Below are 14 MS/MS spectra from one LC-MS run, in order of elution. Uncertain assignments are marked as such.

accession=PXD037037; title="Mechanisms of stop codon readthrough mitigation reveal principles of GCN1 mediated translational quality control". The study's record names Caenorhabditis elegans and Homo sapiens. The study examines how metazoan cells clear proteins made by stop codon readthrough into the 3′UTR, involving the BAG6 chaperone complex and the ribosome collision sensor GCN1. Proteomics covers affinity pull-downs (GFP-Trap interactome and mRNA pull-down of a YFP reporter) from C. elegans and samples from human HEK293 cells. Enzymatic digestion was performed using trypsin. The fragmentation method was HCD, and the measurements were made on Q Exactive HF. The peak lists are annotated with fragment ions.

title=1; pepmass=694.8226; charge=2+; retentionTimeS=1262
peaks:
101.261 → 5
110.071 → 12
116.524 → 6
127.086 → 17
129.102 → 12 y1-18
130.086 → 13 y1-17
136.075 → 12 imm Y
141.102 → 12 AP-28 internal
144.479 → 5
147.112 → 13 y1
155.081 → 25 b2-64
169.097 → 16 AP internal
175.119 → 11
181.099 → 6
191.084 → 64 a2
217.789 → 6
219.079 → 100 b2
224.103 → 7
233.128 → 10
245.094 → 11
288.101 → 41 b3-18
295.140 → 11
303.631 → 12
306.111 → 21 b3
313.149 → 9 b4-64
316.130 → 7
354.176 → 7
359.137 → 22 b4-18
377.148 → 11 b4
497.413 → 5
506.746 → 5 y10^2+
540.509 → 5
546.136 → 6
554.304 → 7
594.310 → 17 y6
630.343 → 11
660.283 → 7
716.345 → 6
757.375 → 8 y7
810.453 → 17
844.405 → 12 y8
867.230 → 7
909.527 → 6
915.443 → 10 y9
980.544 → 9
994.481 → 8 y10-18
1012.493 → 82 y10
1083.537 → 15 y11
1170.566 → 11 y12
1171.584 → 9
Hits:
1. M[+15.9949]ASAPASYGSTTTK - 0.99
Calculated mass: 1387.6289 Da
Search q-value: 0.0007
From protein: Sec1 family domain-containing protein 1 (SCFD1, Q8WVM8)
Organism: Homo sapiens

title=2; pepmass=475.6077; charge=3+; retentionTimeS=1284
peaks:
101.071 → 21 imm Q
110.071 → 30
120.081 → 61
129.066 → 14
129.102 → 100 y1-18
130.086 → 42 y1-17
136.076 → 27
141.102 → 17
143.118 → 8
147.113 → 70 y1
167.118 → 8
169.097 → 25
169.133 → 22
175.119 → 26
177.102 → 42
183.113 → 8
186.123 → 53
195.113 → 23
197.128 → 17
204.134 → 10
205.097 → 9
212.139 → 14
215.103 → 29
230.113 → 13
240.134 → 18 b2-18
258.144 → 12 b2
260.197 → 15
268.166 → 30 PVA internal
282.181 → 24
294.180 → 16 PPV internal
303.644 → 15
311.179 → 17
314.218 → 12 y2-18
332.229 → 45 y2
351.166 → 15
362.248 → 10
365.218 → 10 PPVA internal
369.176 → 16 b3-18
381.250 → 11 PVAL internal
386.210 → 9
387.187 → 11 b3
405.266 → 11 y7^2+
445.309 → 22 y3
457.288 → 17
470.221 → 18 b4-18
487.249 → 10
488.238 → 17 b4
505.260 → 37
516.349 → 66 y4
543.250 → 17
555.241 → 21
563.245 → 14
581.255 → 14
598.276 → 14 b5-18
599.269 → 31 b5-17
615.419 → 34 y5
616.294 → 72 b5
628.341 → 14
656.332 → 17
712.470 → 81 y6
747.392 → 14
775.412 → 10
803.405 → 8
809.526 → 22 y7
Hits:
1. KEETQPPVALK[+57.0215]K - 0.70

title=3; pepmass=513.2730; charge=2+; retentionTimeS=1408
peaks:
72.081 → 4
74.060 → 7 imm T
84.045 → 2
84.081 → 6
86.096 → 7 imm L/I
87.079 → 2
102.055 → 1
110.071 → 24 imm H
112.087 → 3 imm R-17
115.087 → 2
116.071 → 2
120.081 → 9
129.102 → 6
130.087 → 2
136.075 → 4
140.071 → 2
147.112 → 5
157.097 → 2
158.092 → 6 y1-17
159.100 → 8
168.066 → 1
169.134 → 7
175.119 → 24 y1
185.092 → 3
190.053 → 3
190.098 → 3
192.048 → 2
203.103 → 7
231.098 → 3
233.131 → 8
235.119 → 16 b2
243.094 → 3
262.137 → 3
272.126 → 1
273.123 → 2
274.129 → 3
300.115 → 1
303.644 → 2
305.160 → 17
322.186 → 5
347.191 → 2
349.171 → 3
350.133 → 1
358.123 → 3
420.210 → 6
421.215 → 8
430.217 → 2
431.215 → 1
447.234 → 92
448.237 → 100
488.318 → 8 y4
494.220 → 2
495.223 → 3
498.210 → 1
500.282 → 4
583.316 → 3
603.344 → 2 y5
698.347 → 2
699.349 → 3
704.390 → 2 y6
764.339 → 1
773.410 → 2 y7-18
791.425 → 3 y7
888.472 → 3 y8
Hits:
1. HPSTN[+0.9840]SLLR - 0.99
Calculated mass: 1024.5302 Da
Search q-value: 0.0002
From protein: NADH dehydrogenase [ubiquinone] 1 alpha subcomplex assembly factor 4 (NDUFAF4, Q9P032)
Organism: Homo sapiens

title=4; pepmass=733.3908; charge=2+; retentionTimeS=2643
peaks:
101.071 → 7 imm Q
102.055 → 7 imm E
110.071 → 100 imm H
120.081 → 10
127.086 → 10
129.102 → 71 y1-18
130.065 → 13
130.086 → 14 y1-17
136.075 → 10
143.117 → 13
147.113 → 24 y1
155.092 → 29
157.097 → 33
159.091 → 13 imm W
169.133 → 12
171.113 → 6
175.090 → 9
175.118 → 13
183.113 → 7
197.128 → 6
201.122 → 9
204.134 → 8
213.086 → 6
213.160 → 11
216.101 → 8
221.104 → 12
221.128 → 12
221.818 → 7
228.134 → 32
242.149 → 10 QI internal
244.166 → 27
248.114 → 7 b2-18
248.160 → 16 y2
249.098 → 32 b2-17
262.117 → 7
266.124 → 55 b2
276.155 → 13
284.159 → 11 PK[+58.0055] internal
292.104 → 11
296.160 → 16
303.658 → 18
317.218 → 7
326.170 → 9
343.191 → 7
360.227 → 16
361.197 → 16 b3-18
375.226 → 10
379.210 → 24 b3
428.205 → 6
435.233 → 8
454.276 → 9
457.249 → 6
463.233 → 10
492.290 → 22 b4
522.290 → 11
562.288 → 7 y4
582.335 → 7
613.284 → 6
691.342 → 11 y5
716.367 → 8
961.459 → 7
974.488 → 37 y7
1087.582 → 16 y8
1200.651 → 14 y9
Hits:
1. HQILPK[+58.0055]EQWTK - 0.75

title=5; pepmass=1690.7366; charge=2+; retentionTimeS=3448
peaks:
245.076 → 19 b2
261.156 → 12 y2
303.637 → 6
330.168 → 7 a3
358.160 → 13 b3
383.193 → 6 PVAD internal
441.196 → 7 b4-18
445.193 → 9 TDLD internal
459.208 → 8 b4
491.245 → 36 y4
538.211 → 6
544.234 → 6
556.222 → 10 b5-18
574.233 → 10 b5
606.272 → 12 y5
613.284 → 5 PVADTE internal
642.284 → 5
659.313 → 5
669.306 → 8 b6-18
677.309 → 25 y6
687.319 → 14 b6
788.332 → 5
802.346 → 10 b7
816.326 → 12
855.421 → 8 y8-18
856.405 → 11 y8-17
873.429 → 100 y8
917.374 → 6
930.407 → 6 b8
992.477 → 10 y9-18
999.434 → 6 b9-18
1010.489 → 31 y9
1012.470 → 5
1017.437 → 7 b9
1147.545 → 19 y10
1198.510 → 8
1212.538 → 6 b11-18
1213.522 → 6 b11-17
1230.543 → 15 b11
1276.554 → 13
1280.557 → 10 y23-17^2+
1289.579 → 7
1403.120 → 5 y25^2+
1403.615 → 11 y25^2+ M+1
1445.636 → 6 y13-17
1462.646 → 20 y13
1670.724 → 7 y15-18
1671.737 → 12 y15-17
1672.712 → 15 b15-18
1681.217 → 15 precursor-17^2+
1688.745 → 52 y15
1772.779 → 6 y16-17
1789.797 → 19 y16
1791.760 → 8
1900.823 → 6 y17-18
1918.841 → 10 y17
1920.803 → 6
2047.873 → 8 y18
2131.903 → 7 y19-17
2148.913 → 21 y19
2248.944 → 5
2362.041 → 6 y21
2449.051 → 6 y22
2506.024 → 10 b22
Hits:
1. DELTDLDQSNVTEETPEGEEHHPVADTENK with an M+2 precursor - 0.99
Calculated mass: 3377.4655 Da
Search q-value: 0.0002
From protein: Isoform 3 of SERPINE1 mRNA-binding protein 1 (SERBP1, Q8NC51-3)
Organism: Homo sapiens

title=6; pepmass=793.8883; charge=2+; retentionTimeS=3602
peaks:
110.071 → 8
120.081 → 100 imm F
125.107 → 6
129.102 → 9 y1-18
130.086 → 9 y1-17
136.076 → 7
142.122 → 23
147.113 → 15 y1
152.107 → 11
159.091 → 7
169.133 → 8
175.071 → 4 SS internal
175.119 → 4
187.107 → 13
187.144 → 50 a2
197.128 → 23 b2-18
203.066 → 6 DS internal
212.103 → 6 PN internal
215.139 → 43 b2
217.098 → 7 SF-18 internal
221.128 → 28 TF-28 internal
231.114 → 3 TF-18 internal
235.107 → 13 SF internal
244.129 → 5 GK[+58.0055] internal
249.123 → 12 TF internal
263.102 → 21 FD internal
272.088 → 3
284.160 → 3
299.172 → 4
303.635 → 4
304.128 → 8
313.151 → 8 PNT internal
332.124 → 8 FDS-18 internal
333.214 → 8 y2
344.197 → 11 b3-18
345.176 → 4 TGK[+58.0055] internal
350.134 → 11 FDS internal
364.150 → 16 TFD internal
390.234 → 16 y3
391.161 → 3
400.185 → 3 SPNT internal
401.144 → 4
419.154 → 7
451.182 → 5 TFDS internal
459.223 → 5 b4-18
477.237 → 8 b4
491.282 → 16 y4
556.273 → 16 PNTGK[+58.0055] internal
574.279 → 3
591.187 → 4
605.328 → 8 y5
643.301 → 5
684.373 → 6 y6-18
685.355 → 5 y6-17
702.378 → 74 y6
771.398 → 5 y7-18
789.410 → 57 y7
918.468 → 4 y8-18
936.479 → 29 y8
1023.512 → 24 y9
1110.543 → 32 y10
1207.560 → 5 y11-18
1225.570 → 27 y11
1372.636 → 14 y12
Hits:
1. LTFDSSFSPNTGK[+58.0055]K - 0.75

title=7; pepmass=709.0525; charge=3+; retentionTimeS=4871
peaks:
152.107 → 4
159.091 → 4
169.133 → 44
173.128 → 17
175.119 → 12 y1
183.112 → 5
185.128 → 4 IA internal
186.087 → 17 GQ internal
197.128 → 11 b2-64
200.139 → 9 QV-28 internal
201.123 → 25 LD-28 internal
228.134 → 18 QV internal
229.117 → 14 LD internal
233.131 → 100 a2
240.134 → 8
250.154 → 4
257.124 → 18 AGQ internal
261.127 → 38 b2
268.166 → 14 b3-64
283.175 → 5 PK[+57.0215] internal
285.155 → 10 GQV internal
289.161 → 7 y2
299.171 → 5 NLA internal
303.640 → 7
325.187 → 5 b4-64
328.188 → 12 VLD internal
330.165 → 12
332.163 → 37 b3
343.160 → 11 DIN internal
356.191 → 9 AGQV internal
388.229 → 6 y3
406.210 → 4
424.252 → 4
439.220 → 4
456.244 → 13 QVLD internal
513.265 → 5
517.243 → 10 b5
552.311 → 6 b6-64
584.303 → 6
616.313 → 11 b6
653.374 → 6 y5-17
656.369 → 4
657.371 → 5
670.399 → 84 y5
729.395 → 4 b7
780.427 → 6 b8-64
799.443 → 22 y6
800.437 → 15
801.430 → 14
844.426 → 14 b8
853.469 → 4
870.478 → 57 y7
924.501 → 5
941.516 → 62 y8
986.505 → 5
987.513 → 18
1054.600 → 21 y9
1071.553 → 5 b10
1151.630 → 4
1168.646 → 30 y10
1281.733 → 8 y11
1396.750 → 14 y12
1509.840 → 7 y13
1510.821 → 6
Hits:
1. M[+15.9949]IAGQVLDINLAAEPK[+57.0215]VNR - 0.75

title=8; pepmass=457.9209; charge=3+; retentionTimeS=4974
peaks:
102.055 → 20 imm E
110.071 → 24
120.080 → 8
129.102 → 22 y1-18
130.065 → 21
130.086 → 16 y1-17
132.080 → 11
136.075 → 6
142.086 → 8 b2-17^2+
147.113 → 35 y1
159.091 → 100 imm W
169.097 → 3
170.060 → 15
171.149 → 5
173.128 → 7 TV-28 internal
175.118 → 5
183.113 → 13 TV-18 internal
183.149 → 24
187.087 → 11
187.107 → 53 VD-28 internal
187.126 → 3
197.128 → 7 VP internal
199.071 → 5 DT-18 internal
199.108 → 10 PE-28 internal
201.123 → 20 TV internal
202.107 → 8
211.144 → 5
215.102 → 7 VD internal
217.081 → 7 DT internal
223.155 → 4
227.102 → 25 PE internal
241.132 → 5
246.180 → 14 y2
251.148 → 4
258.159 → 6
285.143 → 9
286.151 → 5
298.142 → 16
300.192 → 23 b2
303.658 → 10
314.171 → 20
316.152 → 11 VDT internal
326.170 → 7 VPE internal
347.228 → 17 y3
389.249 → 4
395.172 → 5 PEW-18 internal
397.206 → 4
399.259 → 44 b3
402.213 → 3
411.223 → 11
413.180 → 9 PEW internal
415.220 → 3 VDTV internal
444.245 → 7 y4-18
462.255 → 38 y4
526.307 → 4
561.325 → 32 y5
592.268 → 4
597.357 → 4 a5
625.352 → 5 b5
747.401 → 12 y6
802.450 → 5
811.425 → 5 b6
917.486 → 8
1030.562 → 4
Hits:
1. LK[+58.0055]VPEWVDTVK - 0.75

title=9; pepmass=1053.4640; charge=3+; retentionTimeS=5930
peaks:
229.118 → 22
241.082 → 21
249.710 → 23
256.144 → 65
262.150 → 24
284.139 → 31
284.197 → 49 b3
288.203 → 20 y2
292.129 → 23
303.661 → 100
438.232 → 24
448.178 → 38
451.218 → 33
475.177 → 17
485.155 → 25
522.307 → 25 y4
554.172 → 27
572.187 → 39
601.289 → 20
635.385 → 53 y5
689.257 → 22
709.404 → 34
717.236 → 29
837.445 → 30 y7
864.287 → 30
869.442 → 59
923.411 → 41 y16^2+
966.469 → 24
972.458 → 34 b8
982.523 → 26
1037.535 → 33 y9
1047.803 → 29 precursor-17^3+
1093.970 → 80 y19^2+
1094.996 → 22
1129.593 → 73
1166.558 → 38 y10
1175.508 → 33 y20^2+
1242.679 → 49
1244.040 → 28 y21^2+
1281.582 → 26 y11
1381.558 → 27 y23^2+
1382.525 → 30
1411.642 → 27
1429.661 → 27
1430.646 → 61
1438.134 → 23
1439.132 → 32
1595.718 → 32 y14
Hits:
1. ALVLDC[+57.0215]HYPEDEVGQEDEAESDIFSIR with a sodium ion in place of a proton (+21.982 Da) (unlocalised) - 0.90
From protein: Complement component 1 Q subcomponent-binding protein, mitochondrial (C1QBP, Q07021)
Organism: Homo sapiens

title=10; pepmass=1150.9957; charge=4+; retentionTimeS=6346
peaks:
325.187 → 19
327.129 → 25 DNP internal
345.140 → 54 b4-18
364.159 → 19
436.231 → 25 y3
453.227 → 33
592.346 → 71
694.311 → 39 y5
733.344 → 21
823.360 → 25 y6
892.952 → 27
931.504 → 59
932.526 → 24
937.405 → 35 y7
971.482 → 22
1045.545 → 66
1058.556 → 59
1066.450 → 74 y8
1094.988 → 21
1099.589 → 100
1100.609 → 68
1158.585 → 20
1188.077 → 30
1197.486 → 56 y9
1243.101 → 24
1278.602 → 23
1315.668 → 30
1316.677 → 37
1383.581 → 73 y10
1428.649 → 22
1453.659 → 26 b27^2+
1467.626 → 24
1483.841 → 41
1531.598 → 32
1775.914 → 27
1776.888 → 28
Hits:
1. SSTSPSIINEDVIINGHSHEDDNPFAEYM[+15.9949]WMENEEEFNR with an M+2 precursor - 0.55

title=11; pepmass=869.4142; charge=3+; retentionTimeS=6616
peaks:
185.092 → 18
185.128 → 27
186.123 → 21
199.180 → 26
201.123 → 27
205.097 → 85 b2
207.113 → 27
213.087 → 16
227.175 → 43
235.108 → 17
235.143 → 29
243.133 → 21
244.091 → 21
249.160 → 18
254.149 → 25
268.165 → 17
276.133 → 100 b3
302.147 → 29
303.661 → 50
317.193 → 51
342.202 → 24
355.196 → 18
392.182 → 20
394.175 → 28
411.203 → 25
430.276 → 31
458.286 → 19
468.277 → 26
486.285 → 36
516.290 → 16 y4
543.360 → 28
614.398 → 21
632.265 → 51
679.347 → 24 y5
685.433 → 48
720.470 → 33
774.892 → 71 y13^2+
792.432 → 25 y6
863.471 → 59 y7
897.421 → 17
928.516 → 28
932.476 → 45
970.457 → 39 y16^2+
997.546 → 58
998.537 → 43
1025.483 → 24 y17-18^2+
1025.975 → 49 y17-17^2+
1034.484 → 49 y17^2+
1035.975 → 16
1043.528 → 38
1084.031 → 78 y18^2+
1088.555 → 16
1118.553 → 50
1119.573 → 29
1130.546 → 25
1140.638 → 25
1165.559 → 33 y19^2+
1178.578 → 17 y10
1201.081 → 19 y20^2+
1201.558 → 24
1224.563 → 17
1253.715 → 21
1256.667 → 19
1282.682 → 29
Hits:
1. GFAYVQFEDVRDAEDALYNLNR with an M+1 precursor - 0.99
Calculated mass: 2604.2245 Da
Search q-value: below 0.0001
From protein: Serine/arginine-rich splicing factor 12 (SRSF12, Q8WXF0)
Organism: Homo sapiens

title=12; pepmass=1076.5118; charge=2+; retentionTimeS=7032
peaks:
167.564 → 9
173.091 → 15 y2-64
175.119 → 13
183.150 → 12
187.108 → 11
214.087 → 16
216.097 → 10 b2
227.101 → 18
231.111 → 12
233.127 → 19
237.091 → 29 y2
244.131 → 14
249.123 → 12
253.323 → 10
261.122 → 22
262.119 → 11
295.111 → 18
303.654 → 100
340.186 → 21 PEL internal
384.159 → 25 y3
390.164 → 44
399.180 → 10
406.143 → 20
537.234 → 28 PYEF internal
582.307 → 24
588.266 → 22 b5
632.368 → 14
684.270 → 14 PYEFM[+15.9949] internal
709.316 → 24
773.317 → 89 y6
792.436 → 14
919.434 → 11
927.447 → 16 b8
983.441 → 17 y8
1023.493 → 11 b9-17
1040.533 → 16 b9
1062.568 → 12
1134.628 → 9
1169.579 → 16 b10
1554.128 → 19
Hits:
1. TNGK[+58.0055]EPELLEPIPYEFM[+15.9949]A - 0.40

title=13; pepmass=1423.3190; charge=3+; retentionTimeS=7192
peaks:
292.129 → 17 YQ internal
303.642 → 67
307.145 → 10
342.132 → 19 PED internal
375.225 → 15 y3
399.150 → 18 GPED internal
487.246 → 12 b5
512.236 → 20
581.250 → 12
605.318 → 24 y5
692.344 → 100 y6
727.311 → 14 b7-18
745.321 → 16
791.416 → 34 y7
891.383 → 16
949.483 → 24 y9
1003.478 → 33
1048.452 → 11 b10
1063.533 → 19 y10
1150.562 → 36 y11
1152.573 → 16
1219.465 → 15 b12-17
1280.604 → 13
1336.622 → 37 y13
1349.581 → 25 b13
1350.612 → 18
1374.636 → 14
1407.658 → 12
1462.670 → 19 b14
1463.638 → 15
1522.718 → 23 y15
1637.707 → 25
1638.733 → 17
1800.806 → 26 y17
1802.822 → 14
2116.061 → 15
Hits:
1. NTTGIEESTDGMILGPEDLSYQIYDVSGESNSAVSTEDLK with an M+3 precursor - 0.85
Calculated mass: 4263.9377 Da
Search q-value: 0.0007
From protein: La-related protein 4 (LARP4, Q71RC2)
Organism: Homo sapiens

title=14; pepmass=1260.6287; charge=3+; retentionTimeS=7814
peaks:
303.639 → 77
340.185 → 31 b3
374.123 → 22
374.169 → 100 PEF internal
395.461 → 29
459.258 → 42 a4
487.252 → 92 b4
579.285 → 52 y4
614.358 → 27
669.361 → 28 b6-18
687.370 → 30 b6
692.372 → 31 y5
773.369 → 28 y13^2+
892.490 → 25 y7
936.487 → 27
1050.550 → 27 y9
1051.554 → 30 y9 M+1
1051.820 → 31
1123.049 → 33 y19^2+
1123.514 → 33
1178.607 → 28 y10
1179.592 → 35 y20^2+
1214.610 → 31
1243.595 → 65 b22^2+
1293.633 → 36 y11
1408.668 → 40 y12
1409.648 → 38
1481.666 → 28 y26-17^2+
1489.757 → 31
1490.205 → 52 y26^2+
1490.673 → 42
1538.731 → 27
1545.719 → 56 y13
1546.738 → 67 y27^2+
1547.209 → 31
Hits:
1. LPEFLSLGN[+0.9840]TFNSITLQDEIHDDQGTTVIFQER with an M+1 precursor - 0.40
2. LPEFLSLGNTFN[+0.9840]SITLQDEIHDDQGTTVIFQER with an M+1 precursor - 0.30
3. LPEFLSLGNTFNSITLQDEIHDDQGTTVIFQER with an M+2 precursor - 0.10
4. LPEFLSLGNTFNSITLQ[+0.9840]DEIHDDQGTTVIFQER with an M+1 precursor - 0.05
Deamidation and a 13C precursor both add about 1 Da.
From protein: Regulator of microtubule dynamics protein 2 (RMDN2, Q96LZ7)
Organism: Homo sapiens